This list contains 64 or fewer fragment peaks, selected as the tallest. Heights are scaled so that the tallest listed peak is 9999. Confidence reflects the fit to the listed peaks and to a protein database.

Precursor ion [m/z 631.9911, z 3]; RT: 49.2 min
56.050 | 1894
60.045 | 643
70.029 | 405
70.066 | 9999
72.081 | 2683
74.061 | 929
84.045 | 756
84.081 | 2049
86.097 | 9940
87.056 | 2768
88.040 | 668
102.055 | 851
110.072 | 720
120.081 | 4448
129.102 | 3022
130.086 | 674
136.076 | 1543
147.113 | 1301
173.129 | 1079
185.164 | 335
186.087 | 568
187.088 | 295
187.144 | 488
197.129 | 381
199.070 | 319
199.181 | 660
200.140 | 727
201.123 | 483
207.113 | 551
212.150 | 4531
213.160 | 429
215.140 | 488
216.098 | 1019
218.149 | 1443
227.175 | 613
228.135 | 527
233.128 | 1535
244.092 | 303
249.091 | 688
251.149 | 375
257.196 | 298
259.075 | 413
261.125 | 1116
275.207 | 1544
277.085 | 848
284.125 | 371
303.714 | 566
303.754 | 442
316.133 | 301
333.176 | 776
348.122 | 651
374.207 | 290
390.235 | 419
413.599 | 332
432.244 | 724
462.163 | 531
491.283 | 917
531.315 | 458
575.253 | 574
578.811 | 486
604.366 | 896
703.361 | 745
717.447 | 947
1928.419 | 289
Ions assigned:
  147.113 y1
  74.061 y1++
  275.207 y2
  390.235 y3
  491.283 y4
  604.366 y5
  717.447 y6
  277.085 b2
  348.122 b3
  462.163 b4
  575.253 b5
  129.102 y1-H2O
  130.086 y1-NH3
  257.196 y2-H2O
  259.075 b2-H2O
  284.125 b3-CH4SO
  249.091 a2
  186.087 int AN
  187.144 int IT-CO
  197.129 int IT-H2O
  199.181 int IL-CO
  215.140 int IT
  227.175 int IL
  228.135 int NL
  233.128 int PY-CO
  261.125 int PY
  374.207 int PYI
  70.066 Imm-P
  84.045 Imm-E-H2O
  84.081 Imm-K-NH3
  86.097 Imm-L/I
  87.056 Imm-N
  88.040 Imm-D
  102.055 Imm-E
  136.076 Imm-Y
Possible peptides:
  M(+15.99)EANLDNPYILITDKK, firm, 99%
Modified residues: oxidation on M1
Mass error: -2.1 ppm
Share of listed intensity explained: 64%
Bond coverage: 10 of 15
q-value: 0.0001
From protein: Chaperonin GroEL (groEL, A0A3F3GZF0)
Position in protein: 209-224
Taxon: Fructobacillus tropaeoli
Precursor neutral mass: 1892.951 Da
Another precursor seems to contribute: KAWESLSFNEGDVVDAK (3+, m/z 632.31): b2 200.140, y2 218.149, y3 333.176, y4 432.244, y5 531.315, y7 703.361

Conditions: Material from Fructobacillus tropaeoli was analysed. Experimental condition: strain: CRL 2034; material: cell-free extract; medium: MRSf; time: 24 h growth; extract: size-exclusion chromatography selenium peak fraction, trypsin digest. Digestion was done with trypsin. The mass spectrometer used was Q Exactive HF, with HCD as the fragmentation method.